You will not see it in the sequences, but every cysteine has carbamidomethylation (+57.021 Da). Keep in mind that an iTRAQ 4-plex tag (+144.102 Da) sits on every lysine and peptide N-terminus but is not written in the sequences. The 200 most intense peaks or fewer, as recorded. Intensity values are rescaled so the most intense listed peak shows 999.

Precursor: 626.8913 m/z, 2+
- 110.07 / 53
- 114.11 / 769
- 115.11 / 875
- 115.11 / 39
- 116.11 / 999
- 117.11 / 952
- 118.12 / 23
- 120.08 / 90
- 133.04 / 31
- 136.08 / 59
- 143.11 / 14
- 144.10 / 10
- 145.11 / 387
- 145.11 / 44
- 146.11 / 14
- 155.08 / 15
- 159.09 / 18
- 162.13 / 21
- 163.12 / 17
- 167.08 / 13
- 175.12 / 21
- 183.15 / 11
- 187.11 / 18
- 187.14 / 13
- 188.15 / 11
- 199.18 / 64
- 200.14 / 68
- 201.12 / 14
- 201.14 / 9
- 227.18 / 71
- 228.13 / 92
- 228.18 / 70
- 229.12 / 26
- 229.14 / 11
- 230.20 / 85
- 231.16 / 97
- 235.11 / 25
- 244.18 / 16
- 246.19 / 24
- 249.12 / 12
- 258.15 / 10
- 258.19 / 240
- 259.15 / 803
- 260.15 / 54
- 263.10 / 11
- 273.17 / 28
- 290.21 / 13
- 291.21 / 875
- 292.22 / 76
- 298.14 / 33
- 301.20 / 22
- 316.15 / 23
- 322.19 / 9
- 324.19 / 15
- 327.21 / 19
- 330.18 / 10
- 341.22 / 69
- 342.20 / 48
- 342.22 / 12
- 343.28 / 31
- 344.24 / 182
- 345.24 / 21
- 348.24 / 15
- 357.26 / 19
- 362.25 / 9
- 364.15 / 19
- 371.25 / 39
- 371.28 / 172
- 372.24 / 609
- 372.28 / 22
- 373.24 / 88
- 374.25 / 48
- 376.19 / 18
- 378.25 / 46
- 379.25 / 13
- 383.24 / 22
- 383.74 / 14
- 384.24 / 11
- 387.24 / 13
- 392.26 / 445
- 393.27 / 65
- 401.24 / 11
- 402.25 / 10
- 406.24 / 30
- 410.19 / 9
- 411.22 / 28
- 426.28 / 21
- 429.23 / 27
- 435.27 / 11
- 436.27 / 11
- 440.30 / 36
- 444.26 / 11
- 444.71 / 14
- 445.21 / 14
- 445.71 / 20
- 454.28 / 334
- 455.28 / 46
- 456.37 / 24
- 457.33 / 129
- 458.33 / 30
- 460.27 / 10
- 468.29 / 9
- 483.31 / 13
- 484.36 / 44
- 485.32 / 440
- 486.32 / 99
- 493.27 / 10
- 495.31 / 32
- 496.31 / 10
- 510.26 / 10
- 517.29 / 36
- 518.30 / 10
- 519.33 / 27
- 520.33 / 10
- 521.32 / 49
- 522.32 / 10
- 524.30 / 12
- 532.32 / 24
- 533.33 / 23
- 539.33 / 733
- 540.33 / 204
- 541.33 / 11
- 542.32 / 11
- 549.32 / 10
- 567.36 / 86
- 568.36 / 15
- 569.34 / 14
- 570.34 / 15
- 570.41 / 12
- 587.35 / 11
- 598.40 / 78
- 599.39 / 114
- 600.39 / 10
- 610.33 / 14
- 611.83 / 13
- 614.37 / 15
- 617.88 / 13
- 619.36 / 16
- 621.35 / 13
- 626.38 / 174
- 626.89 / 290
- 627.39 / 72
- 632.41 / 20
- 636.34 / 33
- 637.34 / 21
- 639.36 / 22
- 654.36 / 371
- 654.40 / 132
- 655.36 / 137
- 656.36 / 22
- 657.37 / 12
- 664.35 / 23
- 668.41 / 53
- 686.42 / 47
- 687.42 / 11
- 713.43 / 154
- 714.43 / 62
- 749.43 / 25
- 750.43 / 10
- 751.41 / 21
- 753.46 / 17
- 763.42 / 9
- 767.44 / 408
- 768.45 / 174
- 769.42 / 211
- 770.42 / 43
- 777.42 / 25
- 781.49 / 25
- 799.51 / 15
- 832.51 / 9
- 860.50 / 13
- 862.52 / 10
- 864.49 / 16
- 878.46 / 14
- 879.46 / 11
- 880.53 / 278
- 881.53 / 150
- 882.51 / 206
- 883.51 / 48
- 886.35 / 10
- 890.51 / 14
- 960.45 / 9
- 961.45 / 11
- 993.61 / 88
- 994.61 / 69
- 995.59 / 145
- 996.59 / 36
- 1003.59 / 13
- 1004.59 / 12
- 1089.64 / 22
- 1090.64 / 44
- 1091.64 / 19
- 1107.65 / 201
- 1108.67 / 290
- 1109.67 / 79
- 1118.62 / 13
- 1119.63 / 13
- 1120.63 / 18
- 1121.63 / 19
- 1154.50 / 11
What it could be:
#1 ILIDSIYK, 99%
Mods: only the fixed ones | Precursor mass error: -0.1 ppm | Matched intensity: 45% | From protein: 1-phosphatidylinositol 4,5-bisphosphate phosphodiesterase eta-1 (Plch1, Q4KWH5) | Species: Mus musculus | Neutral mass: 1251.768 Da
Peak labels: 114.11 is reporter ion | 115.11 is reporter ion | 115.11 is reporter ion | 116.11 is reporter ion | 117.11 is reporter ion | 118.12 is reporter ion 13C | 136.08 is imm Y | 145.11 is whole tag | 146.11 is whole tag 13C | 230.20 is a1 | 258.19 is b1 | 291.21 is y1 | 292.22 is y1 13C | 298.14 is int IDS-H2O | 316.15 is int IDS | 342.20 is int LID | 343.28 is a2 | 371.28 is b2 | 372.28 is b2 13C | 429.23 is int LIDS | 436.27 is y2-H2O | 454.28 is y2 | 455.28 is y2 13C | 456.37 is a3 | 484.36 is b3 | 567.36 is y3 | 568.36 is y3 13C | 599.39 is b4 | 600.39 is b4 13C | 617.88 is precursor-H2O++ | 626.89 is precursor++ | 627.39 is precursor++ 13C | 668.41 is b5-H2O | 686.42 is b5 | 687.42 is b5 13C | 751.41 is y5-H2O | 769.42 is y5 | 770.42 is y5 13C | 781.49 is b6-H2O | 799.51 is b6 | 864.49 is y6-H2O | 882.51 is y6 | 883.51 is y6 13C | 995.59 is y7 | 996.59 is y7 13C

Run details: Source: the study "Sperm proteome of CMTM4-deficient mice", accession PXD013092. In terms of species, the sample is from Mus musculus. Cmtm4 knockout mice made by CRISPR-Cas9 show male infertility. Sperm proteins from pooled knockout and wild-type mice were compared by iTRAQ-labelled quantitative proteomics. Recorded for this sample: material: sperm; itraq mix: Cmtm4 knockout and wild type. The proteins underwent trypsin digestion. Mass spectrometer used: Q Exactive.